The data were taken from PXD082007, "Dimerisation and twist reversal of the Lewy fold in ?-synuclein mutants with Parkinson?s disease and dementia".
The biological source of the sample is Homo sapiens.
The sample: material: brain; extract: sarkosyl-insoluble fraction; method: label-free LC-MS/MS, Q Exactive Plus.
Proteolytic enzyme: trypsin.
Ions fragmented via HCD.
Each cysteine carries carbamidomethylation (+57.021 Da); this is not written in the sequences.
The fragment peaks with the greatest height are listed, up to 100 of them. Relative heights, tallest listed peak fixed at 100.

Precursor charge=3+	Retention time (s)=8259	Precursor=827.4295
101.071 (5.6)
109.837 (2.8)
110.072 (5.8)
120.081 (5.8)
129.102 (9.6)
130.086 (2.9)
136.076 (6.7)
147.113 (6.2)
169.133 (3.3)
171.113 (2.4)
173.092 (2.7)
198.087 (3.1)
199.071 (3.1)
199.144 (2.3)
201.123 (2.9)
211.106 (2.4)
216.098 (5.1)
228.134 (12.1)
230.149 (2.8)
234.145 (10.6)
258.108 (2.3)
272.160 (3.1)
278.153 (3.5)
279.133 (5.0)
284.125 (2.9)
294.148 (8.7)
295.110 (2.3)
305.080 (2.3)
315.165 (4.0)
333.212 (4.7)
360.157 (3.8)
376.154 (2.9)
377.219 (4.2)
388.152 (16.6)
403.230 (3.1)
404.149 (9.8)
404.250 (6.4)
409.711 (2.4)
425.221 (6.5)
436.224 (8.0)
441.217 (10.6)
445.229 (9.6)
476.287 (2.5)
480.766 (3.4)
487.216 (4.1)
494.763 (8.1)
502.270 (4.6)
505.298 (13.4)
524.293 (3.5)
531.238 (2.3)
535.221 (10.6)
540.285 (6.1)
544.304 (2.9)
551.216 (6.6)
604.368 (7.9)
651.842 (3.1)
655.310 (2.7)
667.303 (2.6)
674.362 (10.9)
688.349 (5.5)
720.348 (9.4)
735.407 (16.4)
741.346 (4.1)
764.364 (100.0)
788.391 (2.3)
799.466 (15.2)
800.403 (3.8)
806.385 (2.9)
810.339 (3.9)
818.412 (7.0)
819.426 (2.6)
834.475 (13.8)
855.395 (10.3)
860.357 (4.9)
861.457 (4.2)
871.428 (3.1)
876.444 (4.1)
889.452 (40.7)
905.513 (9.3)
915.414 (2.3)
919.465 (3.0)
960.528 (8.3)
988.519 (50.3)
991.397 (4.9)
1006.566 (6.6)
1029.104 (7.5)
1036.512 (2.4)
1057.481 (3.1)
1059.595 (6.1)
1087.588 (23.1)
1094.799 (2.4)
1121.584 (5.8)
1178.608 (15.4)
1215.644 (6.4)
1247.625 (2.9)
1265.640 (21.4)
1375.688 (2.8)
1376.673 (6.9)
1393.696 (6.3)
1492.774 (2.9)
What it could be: {"LARFADGSAVVQSGDTAVMVTAVSK": "99%"}
Chemical formula: C106H178N30O36S
Error: -3.0 ppm
Share of listed intensity explained: 55%
Protein match: Polyribonucleotide nucleotidyltransferase 1, mitochondrial (PNPT1, Q8TCS8)
Protein positions: 63-87
Stretches of unproven order: L1-D6, G7-S8
Ion assignments: Imm-Q at 101.07; Imm-F at 120.08; y1-H2O+ at 129.10; y1-NH3+ at 130.09; y1+ at 147.11; int. AV at 171.11; int. TA at 173.09; int. QS-H2O at 198.09; int. VV at 199.14; int. VT at 201.12; int. QS at 216.10; int. VQ at 228.13; y2+ at 234.15; int. TAV at 272.16; int. VQS at 315.17; y3+ at 333.21; y4+ at 404.25; b8++ at 409.71; b9-H2O++ at 436.22; b9++ at 445.23; b10++ at 494.76; y5+ at 505.30; y6+ at 604.37; b13++ at 651.84; b6+ at 674.36; y14-H2O++ at 688.35; y7+ at 735.41; b16++ at 788.39; b8-H2O+ at 800.40; b8+ at 818.41; y8+ at 834.48; a9+ at 861.46; b9+ at 889.45; y9+ at 905.51; a10+ at 960.53; b10+ at 988.52; y10+ at 1006.57; a11+ at 1059.60; b11+ at 1087.59; y11+ at 1121.58; y12+ at 1178.61; b12+ at 1215.64; y13-H2O+ at 1247.63; y13+ at 1265.64; y14-H2O+ at 1375.69; y14-NH3+ at 1376.67; y14+ at 1393.70; y15+ at 1492.77